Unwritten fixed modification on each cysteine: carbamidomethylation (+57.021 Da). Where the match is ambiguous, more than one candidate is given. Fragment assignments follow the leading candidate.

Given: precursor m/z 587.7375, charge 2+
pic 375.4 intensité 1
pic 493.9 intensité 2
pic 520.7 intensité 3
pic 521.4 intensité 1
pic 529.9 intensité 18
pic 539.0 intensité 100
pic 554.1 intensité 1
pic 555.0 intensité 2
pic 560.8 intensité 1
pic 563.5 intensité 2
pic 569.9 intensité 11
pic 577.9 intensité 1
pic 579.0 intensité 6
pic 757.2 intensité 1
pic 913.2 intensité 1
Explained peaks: 539.0 -> precursor-H3PO4(2+), 757.2 -> b6
Shortlist:
#1 [-17.0265]-QFS[+79.9663]HGHSSPK	fairly confident, 85%
Mods: cyclisation to pyroglutamate on the N-terminus and phosphorylation on S3
Calculated mass: 1173.4604 Da
Matched intensity: 67%
Bonds covered: 1 of 9
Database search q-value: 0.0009
Taxon: Arabidopsis thaliana
Residues whose order the peaks leave open: Q1-H6, S7-K10

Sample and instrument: Sample: Arabidopsis thaliana. Experimental condition: material: guard cell protoplasts; extract: phosphopeptides (HAMMOC enrichment). Enzymatic digestion was performed using trypsin. Note that the instrument was LTQ Orbitrap. Fragments were measured at unit resolution, so match them within 0.5 m/z.